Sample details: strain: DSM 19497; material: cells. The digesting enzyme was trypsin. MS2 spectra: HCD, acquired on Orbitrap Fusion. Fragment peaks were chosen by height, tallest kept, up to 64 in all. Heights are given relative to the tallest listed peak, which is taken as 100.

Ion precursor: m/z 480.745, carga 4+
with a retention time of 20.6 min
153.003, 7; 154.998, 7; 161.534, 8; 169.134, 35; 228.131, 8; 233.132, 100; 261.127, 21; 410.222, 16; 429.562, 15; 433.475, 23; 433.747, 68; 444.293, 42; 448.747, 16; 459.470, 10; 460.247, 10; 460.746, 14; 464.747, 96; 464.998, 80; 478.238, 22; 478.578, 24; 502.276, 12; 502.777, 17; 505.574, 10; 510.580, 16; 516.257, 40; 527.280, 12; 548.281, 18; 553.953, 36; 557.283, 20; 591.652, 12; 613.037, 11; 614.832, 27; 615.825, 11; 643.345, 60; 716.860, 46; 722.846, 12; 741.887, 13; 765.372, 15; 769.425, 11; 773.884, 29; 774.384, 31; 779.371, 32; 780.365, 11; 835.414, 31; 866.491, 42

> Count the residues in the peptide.
Peptide length = 17 residues.

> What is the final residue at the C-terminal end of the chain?
It is arginine (R).

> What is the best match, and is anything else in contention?
M(+15.99)IINM(+15.99)GPQHPSTHGVLR
Confidence: very high

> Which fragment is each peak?
233.132: a2 | 261.127: b2 | 410.222: y11^3+ | 433.747: y8^2+ | 444.293: y4 | 464.747: prec-CH4SO^4+ | 464.998: prec-CH4SO^4+ isotope | 478.238: y13^3+ | 502.276: y9^2+ | 516.257: y14^3+ | 553.953: y15^3+ | 591.652: y16^3+ | 614.832: y11^2+ | 643.345: y12^2+ | 716.860: y13^2+ | 741.887: y14-CH4SO^2+ | 765.372: y14-NH3^2+ | 769.425: y7 | 773.884: y14^2+ | 774.384: y14^2+ isotope | 866.491: y8